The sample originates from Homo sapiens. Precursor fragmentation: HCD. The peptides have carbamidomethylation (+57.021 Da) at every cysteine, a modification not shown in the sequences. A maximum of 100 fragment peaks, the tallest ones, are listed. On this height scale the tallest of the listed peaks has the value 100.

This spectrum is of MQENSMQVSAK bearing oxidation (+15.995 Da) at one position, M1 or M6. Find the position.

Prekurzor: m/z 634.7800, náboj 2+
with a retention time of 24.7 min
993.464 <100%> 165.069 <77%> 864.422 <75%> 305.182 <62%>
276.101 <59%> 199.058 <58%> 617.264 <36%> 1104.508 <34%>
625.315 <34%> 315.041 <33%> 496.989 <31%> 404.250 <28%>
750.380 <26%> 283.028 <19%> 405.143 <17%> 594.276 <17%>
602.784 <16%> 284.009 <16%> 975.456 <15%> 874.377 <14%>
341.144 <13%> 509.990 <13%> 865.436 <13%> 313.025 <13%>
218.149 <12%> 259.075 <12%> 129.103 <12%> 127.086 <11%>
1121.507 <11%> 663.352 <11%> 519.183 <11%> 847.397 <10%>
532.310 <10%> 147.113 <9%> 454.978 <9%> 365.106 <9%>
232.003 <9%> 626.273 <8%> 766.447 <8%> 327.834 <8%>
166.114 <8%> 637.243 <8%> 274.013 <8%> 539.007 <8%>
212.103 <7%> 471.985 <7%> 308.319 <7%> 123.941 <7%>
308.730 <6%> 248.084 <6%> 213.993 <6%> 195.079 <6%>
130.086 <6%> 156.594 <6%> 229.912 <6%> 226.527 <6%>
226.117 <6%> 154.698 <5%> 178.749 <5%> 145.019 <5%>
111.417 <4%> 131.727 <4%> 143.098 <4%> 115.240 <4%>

Evidence: b_2 at 276.101, y_8 at 864.422 and y_9 at 993.464. Fits M1. Does not fit M6. The modification is located at M1, i.e. M(ox)QENSMQVSAK.

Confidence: 90%
Annotation:
993.464 → y_9
864.422 → y_8
305.182 → y_3
276.101 → b_2
1104.508 → y_10-NH3
404.250 → y_4
750.380 → y_7
405.143 → b_3
602.784 → precursor-CH4SO++
975.456 → y_9-H2O
341.144 → b_3-CH4SO
218.149 → y_2
259.075 → b_2-NH3
129.103 → y_1-H2O
663.352 → y_6
519.183 → b_4
847.397 → y_8-NH3
532.310 → y_5
147.113 → y_1
626.273 → precursor-NH3++
212.103 → b_2-CH4SO
130.086 → y_1-NH3